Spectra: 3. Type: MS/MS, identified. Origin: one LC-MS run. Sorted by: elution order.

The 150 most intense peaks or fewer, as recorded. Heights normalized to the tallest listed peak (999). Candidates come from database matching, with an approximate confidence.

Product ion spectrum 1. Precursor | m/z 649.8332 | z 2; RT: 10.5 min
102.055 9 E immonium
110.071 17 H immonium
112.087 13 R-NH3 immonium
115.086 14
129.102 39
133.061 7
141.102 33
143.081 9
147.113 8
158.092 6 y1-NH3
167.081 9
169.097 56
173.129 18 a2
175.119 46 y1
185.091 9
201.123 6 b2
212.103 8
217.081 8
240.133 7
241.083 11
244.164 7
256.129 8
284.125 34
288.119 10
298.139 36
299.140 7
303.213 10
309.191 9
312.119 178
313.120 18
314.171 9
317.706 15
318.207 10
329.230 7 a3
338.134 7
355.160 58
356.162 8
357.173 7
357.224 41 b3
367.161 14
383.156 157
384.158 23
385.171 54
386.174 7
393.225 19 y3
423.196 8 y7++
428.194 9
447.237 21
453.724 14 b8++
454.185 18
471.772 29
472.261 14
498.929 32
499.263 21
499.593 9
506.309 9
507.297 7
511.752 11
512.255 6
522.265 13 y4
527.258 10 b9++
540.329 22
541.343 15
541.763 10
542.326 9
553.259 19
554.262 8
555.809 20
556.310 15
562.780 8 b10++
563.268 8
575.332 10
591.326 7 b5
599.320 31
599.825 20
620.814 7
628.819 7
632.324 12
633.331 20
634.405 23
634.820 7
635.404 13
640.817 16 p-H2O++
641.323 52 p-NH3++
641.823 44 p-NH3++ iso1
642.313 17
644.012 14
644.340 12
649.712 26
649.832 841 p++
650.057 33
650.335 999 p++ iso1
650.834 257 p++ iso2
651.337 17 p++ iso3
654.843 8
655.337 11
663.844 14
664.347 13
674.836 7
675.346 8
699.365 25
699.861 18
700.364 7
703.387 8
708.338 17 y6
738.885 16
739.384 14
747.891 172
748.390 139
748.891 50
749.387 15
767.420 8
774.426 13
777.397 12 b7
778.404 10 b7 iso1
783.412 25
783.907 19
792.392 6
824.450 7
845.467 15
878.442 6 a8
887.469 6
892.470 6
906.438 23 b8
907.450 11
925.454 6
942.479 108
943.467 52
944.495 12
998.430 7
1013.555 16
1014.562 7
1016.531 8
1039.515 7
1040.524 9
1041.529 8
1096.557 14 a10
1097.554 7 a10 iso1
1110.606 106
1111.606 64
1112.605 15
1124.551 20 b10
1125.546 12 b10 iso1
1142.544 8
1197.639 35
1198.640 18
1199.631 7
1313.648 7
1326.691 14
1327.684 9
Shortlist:
1. SLRPHGEEFAR: fairly confident, 90%
Molecular formula: C56H87N19O17
Backbone bonds with an ion: 8 of 10
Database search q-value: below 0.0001
From protein: Glycoside hydrolase family 95 (Amuc_0186, B2UM81)
Observed mass: 1297.652 Da
Order not fixed by the main ion series: S1-L2, G6-E7

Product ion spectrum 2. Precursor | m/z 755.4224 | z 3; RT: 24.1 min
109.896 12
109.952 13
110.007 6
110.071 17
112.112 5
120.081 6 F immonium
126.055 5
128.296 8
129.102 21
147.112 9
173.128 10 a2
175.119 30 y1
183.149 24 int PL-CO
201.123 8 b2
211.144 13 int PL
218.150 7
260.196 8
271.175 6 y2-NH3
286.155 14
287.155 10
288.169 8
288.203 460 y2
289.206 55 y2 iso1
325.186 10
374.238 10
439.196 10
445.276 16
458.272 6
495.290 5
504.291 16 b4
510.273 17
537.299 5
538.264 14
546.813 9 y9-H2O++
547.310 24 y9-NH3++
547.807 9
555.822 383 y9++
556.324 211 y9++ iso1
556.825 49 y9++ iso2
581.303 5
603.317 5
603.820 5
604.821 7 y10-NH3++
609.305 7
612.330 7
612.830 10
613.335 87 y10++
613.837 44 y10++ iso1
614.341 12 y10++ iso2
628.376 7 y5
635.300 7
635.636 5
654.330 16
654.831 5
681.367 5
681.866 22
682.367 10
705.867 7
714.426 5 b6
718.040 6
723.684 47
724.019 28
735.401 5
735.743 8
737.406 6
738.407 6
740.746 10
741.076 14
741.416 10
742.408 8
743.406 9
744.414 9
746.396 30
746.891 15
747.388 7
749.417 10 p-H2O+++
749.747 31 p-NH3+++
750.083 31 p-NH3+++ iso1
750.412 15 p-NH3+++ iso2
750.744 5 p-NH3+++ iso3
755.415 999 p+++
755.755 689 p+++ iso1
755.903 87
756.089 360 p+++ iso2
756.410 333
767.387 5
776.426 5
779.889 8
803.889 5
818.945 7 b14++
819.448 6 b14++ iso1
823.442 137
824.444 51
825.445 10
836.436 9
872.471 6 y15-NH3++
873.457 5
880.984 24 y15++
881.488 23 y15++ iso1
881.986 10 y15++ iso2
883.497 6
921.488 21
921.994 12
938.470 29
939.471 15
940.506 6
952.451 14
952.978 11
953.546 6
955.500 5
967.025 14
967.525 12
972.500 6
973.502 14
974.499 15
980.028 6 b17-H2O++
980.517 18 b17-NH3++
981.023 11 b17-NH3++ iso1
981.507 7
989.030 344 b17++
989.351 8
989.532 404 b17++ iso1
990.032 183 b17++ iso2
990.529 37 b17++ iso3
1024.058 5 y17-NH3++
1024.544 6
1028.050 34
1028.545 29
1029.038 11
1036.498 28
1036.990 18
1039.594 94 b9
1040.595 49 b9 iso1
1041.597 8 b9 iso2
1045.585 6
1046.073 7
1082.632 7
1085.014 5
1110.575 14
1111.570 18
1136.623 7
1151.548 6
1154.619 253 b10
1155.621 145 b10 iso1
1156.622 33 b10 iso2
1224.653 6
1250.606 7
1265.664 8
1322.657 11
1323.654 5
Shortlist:
1. TVFRPLPLDDPTQRKPDIR: fairly confident, 90%
Molecular formula: C101H166N30O29
Backbone bonds with an ion: 8 of 18
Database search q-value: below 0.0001
From protein: UDP-glucuronate decarboxylase (Amuc_1726, B2UMI8)
Observed mass: 2263.245 Da
Order not fixed by the main ion series: T1-V2, F3-R4, P5-L6, P7-D9, P11-R14, K15-D17

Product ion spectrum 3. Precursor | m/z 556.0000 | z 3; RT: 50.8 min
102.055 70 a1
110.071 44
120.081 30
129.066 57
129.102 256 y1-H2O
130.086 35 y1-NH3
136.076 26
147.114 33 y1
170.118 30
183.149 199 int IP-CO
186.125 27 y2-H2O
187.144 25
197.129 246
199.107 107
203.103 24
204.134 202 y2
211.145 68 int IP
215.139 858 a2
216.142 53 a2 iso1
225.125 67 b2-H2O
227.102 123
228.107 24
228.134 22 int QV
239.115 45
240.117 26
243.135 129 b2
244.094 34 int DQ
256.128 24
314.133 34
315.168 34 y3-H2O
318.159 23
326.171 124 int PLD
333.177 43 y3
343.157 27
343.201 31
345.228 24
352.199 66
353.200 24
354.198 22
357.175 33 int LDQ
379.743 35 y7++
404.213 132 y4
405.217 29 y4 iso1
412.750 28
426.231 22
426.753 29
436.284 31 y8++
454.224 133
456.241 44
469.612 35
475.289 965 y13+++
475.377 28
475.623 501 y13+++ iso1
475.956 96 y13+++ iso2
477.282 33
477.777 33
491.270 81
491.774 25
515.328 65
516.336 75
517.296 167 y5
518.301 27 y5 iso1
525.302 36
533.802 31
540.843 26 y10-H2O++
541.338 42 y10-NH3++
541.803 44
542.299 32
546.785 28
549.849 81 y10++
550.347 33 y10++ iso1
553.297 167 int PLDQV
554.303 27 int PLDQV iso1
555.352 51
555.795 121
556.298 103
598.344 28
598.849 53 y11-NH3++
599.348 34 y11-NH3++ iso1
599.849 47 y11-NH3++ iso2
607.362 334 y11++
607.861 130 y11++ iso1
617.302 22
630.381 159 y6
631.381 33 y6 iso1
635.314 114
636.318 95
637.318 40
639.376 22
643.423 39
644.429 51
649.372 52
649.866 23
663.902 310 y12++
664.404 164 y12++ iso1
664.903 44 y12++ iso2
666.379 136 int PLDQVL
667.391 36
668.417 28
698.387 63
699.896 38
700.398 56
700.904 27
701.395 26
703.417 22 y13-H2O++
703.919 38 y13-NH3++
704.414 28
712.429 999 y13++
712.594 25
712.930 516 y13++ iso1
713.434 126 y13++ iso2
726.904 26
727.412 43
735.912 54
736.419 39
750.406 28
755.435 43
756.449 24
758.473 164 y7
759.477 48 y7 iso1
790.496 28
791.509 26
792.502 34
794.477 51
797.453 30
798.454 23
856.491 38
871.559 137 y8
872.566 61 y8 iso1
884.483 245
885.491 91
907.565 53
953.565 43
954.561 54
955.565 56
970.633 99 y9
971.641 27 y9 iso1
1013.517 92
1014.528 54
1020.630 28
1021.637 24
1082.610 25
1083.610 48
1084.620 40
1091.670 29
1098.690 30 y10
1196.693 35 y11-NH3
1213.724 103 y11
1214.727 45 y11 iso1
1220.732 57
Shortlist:
1. EIPLDQVLKILAEGK: confident, 99%
Molecular formula: C76H132N18O23
Backbone bonds with an ion: 13 of 14
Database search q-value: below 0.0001
From protein: DNA topoisomerase (Amuc_0898, B2UQJ6)
Observed mass: 1664.978 Da
Order not fixed by the main ion series: E1-I2
Likely interfering peptide: HTLPEGLATTLEYFKGILGR, charge 4, m/z 554.81; its peaks: 239.115 -> b2; 352.199 -> b3; 515.328 -> y5; 635.314 -> b6; 643.423 -> y6; 790.496 -> y7

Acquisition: The material is from Akkermansia muciniphila ATCC BAA-835. Sample conditions: strain: MucT (ATCC BAA-835); material: cells; medium: basal medium; treatment: vehicle control; time: 21 h. Protein digestion was performed with trypsin. Note that the data were acquired on Orbitrap Exploris 480 with HCD fragmentation.